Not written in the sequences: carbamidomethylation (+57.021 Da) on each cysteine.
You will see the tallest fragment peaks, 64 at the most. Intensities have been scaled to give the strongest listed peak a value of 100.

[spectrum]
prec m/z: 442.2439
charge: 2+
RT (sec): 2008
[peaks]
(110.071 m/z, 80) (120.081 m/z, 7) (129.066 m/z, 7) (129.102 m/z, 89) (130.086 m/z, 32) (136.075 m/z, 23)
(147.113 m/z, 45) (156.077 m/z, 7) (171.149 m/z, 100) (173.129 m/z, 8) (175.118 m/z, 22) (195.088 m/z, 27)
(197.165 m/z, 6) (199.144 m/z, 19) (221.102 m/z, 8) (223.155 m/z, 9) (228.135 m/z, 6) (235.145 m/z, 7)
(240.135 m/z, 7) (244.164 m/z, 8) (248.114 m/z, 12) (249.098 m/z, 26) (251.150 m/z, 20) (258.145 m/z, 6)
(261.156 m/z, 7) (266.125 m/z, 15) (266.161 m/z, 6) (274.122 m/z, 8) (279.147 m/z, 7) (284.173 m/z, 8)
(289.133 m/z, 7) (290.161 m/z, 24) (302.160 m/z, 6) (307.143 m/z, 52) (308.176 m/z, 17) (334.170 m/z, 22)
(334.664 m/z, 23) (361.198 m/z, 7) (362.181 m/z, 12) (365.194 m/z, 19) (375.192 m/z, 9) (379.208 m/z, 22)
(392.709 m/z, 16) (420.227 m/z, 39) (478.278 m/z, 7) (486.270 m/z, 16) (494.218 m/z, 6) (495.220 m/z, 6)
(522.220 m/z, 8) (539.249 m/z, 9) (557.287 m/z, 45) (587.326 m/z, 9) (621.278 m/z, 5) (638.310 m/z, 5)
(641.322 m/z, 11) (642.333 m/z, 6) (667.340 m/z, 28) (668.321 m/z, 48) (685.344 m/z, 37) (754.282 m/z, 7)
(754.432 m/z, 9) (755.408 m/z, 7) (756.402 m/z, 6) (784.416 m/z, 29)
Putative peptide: VVQHLCK (99%)
Modifications: only the fixed ones | Molecular formula: C38H66N12O10S | Error: -1.5 ppm | Matched intensity: 64% | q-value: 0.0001 | Species: Mus musculus | Measured neutral mass: 882.473 Da | Stretches of unproven order: none
Fragment ions: y1 (147.113), y2 (307.143), y3 (420.227), y4 (557.287), y4++ (279.147), y5 (685.344), y6 (784.416), y6++ (392.709), b2 (199.144), y1-H2O (129.102), y1-NH3 (130.086), y2-H2O (289.133), y5-NH3 (668.321), y5-NH3++ (334.664), a2 (171.149), int HL-CO (223.155), int VQ (228.135), int HL (251.150), int QH (266.125), int LC (274.122), int VQH (365.194), int QHL (379.208), int VQHL (478.278), immonium H (110.071)

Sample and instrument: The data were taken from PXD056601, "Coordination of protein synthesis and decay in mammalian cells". The biological source of the sample is Mus musculus. enzyme=trypsin. Which instrument and fragmentation? Orbitrap Exploris 480 and HCD.